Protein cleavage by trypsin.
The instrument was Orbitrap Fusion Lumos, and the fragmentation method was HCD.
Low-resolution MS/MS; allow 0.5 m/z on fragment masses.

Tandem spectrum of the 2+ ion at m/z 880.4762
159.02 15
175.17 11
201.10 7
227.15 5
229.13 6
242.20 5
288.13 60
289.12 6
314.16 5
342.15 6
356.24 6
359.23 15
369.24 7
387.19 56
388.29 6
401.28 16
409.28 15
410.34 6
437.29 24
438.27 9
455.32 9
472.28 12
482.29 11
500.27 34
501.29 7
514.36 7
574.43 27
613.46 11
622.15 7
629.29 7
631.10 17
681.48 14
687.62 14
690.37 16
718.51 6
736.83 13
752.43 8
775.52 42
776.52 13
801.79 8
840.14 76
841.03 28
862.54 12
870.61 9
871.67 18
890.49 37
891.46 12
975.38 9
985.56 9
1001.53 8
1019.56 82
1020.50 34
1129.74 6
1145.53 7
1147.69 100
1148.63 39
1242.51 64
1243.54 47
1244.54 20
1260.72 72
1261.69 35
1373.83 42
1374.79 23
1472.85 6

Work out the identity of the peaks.
b2 = 159.02; y1 = 175.17; b3 or y2 = 288.13; a4 = 359.23; b4-H2O = 369.24; b4 = 387.19; b4 isotope = 388.29; y3 = 401.28; a5 = 472.28; b5-H2O = 482.29; b5 = 500.27; y10 2+ = 574.43; b6 = 613.46; y11 2+ = 631.10; y12 2+ = 687.62; y6 = 718.51; y13 2+ or b14 2+ = 736.83; y7 = 775.52; y7 isotope = 776.52; b8 = 870.61; precursor-H2O 2+ = 871.67; y8 = 890.49; y8 isotope = 891.46; b9 = 985.56; y9-H2O = 1001.53; y9 = 1019.56; y9 isotope = 1020.50; y10 = 1147.69; y10 isotope = 1148.63; y11 = 1260.72; y11 isotope = 1261.69; y12 = 1373.83; y12 isotope = 1374.79

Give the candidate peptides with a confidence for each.
SAEVLLKEDGSTELIR (99%)